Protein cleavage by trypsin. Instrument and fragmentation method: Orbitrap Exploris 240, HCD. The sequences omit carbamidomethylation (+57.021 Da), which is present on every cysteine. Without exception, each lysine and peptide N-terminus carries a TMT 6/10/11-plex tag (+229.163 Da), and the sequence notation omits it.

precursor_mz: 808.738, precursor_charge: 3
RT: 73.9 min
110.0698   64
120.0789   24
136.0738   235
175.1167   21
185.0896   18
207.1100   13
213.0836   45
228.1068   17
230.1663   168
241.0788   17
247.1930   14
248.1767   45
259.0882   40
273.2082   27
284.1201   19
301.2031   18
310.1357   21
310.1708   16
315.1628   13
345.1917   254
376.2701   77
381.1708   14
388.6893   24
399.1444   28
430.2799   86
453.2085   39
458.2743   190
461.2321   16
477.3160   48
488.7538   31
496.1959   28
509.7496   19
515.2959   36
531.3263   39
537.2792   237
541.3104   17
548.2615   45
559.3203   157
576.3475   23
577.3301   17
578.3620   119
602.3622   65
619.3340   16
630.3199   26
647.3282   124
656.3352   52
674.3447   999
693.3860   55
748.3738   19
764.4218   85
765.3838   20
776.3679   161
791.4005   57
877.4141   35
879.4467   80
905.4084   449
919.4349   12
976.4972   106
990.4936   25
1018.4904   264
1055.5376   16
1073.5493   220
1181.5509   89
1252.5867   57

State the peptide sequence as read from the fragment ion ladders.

Precursor (3+) at m/z 808.738: neutral mass 2423.192 Da.

For the y series, read from the C-terminus and start from water plus a proton (19.018):
y1 376.2701: +357.2523 = K(+229.16)
y2 477.3160: +101.0459 = T
y3 578.3620: +101.0460 = T
y4 693.3860: +115.0240 = D
y5 764.4218: +71.0358 = A
y6 879.4467: +115.0249 = D
y7 976.4972: +97.0505 = P
y8 1073.5493: +97.0521 = P
MH+ exceeds the last y ion by 1350.65, corresponding to an unread stretch

We read the b series from the N-terminus, starting from a proton (1.007):
b1 301.2031: +300.1958 = A with the terminal +229.16
b2 461.2321: +160.0290 = C(+57.02)
b3 548.2615: +87.0294 = S
b4 647.3282: +99.0667 = V
b5 776.3679: +129.0397 = E
b6 905.4084: +129.0405 = E
b7 1018.4904: +113.0820 = L/I
b8 1181.5509: +163.0605 = Y
b9 1252.5867: +71.0358 = A

Joining the ladders at b 1252.5867 and y 1073.5493: 99.07 = V

Record: peptide ACSVEELYAVPPDADTTK, matched; mass 2423.230 Da, calculated. These steps cannot tell L from I.

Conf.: 0.99
Peak annotations:
ion	m/z
y_1	376.2701
y_2	477.3160
y_3	578.3620
y_4	693.3860
y_5	764.4218
y_6	879.4467
y_7	976.4972
y_7^2	488.7538
y_8	1073.5493
y_8^2	537.2792
b_1	301.2031
b_2	461.2321
b_3	548.2615
b_4	647.3282
b_5	776.3679
b_6	905.4084
b_7	1018.4904
b_8	1181.5509
b_9	1252.5867
y_8-H2O	1055.5376
a_1	273.2082
a_4	619.3340
a_5	748.3738
a_6	877.4141
a_7	990.4936
int. PD-CO	185.0896
int. PD	213.0836
int. EE-H2O	241.0788
int. EE	259.0882
int. PDA	284.1201
int. PPD	310.1357
int. PPDA	381.1708
int. PDAD	399.1444
int. PPDAD	496.1959
immonium Y	136.0738
whole tag	230.1663